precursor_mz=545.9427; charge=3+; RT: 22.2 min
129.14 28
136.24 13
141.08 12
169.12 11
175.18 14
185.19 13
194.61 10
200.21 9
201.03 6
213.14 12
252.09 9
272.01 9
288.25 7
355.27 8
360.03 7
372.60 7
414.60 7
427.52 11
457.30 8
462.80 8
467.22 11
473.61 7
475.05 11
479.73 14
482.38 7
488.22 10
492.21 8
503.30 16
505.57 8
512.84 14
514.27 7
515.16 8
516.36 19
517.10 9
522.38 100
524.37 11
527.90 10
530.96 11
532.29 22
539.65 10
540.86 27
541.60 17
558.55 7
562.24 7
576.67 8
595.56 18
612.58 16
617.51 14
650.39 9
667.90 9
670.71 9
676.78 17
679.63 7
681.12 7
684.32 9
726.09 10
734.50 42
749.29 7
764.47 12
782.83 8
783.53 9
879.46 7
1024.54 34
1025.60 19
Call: APDEAKPYFENARK
Est. probability: 99%
Modifications: none; Theoretical neutral mass: 1634.8053 Da; Matched intensity: 42%; Observed mass: 1634.806 Da
Peak annotations:
129.14	y1-H2O
136.24	imm Y
141.08	a2
169.12	b2
355.27	b7 2+
488.22	y4
512.84	y8 2+
522.38	y13 3+
612.58	y10 2+
617.51	y5
676.78	y11 2+
734.50	y12 2+
764.47	y6
782.83	y13 2+
1024.54	y8
1025.60	y8 M+1

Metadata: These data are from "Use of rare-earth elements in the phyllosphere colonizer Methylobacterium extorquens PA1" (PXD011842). Origin (species): Methylorubrum extorquens PA1. The sample: strain: PA1; material: bacterial cells. The digesting enzyme was trypsin. MS instrument: Orbitrap Fusion | fragmentation: HCD. Fragments were measured at unit resolution, so match them within 0.5 m/z.